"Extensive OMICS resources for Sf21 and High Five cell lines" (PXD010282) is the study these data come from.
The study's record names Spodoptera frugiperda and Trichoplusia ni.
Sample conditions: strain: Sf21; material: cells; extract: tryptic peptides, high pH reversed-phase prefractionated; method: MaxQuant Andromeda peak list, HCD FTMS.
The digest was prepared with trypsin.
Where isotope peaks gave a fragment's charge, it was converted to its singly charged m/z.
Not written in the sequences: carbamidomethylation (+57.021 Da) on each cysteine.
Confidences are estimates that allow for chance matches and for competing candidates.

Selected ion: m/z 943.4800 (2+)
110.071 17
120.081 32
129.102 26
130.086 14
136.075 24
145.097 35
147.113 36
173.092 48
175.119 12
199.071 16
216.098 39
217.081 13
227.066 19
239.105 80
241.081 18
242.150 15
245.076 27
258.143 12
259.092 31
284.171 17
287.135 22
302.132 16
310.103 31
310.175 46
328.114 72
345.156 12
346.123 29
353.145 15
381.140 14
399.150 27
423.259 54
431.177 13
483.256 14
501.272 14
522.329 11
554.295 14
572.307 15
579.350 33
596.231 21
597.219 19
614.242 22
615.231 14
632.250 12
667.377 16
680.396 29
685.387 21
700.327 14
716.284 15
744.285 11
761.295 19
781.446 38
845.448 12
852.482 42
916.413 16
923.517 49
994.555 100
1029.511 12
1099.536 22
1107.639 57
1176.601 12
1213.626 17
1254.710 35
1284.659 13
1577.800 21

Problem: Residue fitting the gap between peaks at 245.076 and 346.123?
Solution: The two peaks differ by 101.047; this matches threonine (T), residue mass 101.048.

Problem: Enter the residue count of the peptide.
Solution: 18 residues in total.

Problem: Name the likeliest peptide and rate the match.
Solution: EDTANTFIAAATTGVLYK (0.99)

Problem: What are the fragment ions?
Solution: y1+ = 147.113 | y2+ = 310.175 | y3+ = 423.259 | y4+ = 522.329 | y5+ = 579.350 | y6+ = 680.396 | y7+ = 781.446 | y8+ = 852.482 | y9+ = 923.517 | y10+ = 994.555 | y11+ = 1107.639 | y12+ = 1254.710 | b2+ = 245.076 | b3+ = 346.123 | b6+ = 632.250 | y1-H2O+ = 129.102 | y1-NH3+ = 130.086 | b2-H2O+ = 227.066 | b3-H2O+ = 328.114 | b4-H2O+ = 399.150 | b6-H2O+ = 614.242 | a2+ = 217.081 | TA-CO internal = 145.097 | TA internal = 173.092 | NT internal = 216.098 | TGV internal = 258.143 | TAN internal = 287.135 | F immonium = 120.081 | Y immonium = 136.075

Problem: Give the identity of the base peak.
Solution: m/z 994.555, ion y10+, the last 10 residues (AAATTGVLYK), charge 1+.

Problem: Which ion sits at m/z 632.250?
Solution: The peak at m/z 632.250 comes from b6+, that is, the first 6 residues (EDTANT), charge 1+.

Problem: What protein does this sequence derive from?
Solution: Mitochondrial import inner membrane translocase subunit Tim23 (LOC118277530, A0A2H1WWZ9, Spodoptera frugiperda), residues 137 to 154.